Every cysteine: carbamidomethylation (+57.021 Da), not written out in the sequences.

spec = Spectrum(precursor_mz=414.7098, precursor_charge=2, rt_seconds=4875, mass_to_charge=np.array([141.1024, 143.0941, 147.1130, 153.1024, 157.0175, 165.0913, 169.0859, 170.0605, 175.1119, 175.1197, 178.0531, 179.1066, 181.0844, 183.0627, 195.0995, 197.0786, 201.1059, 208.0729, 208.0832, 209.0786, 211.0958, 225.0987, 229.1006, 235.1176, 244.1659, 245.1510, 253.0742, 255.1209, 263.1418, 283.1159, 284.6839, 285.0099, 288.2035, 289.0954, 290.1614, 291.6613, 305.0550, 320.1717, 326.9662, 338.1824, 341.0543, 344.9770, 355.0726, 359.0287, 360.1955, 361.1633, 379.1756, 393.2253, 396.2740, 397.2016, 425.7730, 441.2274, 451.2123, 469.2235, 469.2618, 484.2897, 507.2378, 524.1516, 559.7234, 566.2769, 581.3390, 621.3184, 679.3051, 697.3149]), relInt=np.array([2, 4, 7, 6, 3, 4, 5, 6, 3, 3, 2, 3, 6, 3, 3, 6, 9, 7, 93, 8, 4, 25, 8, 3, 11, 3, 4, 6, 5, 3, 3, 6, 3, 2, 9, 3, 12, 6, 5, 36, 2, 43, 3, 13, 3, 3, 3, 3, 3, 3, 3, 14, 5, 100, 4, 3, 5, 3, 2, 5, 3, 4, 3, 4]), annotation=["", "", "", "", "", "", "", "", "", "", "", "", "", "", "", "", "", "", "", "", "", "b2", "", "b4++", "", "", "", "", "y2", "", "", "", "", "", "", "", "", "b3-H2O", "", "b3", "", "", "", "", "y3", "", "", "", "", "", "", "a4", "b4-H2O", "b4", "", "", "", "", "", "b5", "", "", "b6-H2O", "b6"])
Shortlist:
* HSLMPML	95%
Elemental formula: C36H61N9O9S2 | Calculated monoisotopic mass: 827.4034 Da | Error: +2.0 ppm | Explained intensity: 36% | Bonds covered: 5 of 6 | Observed mass: 827.405 Da | Residues whose order the peaks leave open: H1-S2

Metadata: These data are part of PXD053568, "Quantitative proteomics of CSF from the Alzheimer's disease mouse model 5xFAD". The sample under study is from Mus musculus. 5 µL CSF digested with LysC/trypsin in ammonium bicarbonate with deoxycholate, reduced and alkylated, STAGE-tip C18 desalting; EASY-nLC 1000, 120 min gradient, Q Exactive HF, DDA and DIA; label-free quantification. Recorded for this sample: material: cerebrospinal fluid. Proteins were digested with trypsin. Tandem mass spectra were obtained on Q Exactive HF by means of HCD fragmentation.